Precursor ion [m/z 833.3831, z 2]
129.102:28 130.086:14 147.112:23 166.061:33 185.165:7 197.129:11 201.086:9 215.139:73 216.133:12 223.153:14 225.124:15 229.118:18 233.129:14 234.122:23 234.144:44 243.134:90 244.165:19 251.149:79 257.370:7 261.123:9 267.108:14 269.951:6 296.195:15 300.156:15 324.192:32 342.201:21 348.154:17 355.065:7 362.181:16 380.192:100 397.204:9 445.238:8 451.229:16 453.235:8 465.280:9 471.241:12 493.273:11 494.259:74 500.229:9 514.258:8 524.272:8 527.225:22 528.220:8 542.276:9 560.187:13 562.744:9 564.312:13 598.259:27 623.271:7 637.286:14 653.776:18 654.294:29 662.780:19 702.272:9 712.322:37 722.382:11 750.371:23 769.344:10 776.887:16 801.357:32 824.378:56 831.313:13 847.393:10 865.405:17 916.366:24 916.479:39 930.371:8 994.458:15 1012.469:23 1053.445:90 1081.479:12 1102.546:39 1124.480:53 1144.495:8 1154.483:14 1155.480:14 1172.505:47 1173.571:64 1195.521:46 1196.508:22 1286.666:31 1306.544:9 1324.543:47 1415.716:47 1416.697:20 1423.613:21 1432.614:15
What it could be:
1. ELVEAAHDFC[+57.0215]PYSK: 0.99
Share of listed intensity explained: 61%
Order not shown by the fragments: E1-L2
Peak identities:
mz,ion
1053.445,y8
243.134,b2
494.259,y4
215.139,a2
824.378,precursor-H2O^2
1124.480,y9
1324.543,y11
1172.505,b10
1195.521,y10
234.144,y2
712.322,y12^2
801.357,y6
324.192,b3-H2O
654.294,y5
129.102,y1-H2O
598.259,y10^2
147.112,y1
750.371,b7
1012.469,b9
527.225,y8^2
1423.613,y12
342.201,b3
662.780,y11^2
653.776,y11-H2O^2
229.118,int VE
865.405,b8
348.154,int PYS
994.458,b9-H2O
1432.614,b12
225.124,b2-H2O
300.156,int VEA
233.129,int PY-CO
1155.480,b10-H2O+i
1154.483,b10-H2O
130.086,y1-NH3
560.187,int HDFC[+57.0215]
471.241,b4
216.133,y2-H2O
722.382,a7
847.393,b8-H2O
201.086,int EA
542.276,b5
562.744,y9^2
1306.544,y11-H2O
261.123,int PY
397.204,y3
453.235,b4-H2O
524.272,b5-H2O
Likely interfering peptide: IHEIAGEPFNINSPK (2+, m/z 833.43): y2 244.165, b2 251.149, b3 380.192, y4 445.238, b4 493.273, b5 564.312, y10 1102.546, y12 1286.666, y13 1415.716

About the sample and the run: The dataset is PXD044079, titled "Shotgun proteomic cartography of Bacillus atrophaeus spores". The sample analysed here came from Bacillus atrophaeus ATCC 9372. The digesting enzyme was trypsin. The instrument in this experiment was Q Exactive HF.